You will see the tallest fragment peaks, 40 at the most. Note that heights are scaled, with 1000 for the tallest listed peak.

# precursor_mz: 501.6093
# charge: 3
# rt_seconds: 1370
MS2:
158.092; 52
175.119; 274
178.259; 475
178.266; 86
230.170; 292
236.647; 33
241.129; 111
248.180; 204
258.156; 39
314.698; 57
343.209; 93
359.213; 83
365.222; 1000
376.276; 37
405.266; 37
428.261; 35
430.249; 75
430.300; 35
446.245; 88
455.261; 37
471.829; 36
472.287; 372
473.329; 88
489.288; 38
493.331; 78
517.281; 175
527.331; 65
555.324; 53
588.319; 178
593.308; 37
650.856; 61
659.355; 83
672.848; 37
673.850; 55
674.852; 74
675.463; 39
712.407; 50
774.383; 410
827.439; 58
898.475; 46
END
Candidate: [TMT6plex]-ESAAADTRPTVR 0.99
Elemental formula: C59[13C]4H108N19[15N]O22
Monoisotopic mass: 1501.8052 Da
Mass error: +0.6 ppm
Explained intensity: 65%
Backbone bonds with an ion: 9 of 11
Species: Cricetulus griseus
Neutral mass: 1501.806 Da
Explained peaks: {"158.092": "y(1)-NH3", "175.119": "y(1)", "230.170": "whole tag", "236.647": "y(4) 2+", "258.156": "int TR", "314.698": "y(5) 2+", "359.213": "b(1)", "365.222": "y(6) 2+", "446.245": "b(2)", "455.261": "y(4)-NH3", "472.287": "y(4)", "489.288": "a(3)", "517.281": "b(3)", "588.319": "b(4)", "659.355": "b(5)", "712.407": "y(6)-NH3", "774.383": "b(6)", "827.439": "y(7)-NH3", "898.475": "y(8)-NH3"}

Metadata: Species: Cricetulus griseus. Experimental condition: tmt channels: CHO-K1-IgG cells, CHL-YN-IgG cells, lung tissue (triplicates); fraction: 23. The proteins were cleaved with trypsin. MS instrument: Orbitrap Fusion Lumos | fragmentation: HCD.